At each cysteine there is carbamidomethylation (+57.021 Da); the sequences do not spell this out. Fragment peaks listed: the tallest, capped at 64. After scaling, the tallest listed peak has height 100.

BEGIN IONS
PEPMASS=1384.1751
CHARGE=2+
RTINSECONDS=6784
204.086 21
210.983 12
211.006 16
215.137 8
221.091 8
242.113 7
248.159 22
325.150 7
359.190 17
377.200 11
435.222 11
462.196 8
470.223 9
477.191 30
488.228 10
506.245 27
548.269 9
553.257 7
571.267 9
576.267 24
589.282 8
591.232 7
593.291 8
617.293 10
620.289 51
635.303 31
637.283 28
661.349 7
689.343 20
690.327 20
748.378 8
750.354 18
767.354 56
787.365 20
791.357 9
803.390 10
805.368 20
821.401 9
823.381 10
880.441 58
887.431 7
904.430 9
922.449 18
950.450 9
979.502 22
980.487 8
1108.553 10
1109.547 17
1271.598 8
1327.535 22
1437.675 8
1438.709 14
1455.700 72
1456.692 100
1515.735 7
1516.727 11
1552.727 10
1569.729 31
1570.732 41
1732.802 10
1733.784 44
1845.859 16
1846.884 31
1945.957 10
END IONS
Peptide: YGITGTTEVLYNPSYEVLFNEETK, very high, 99%
Mods: none | Error: +2.9 ppm | Intensity explained: 59% | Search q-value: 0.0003 | Stretches of unproven order: Y1-G2, I3-T4, G5-T6, T7-E8, P13-S14, T23-K24
Peak labels: y2 (248.159), y3 (377.200), y4 (506.245), y5 (620.289), y6 (767.354), y7 (880.441), y8 (979.502), y9 (1108.553), y10 (1271.598), y12 (1455.700), y13 (1569.729), y14 (1732.802), y15 (1845.859), b2 (221.091), b4 (435.222), b6 (593.291), b8 (823.381), b9 (922.449), y3-H2O (359.190), y4-H2O (488.228), y12-H2O (1437.675), y13-NH3 (1552.727), b8-H2O (805.368), b9-H2O (904.430), internal-IT (215.137), internal-YNPS (462.196), internal-PSYEV (576.267), internal-PSYEVL (689.343), y12 13C (1456.692), y13 13C (1570.732)

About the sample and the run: Experimental condition: organism: human gut metagenome; material: feces. The proteins underwent trypsin digestion. Instrument for these spectra: Q Exactive HF.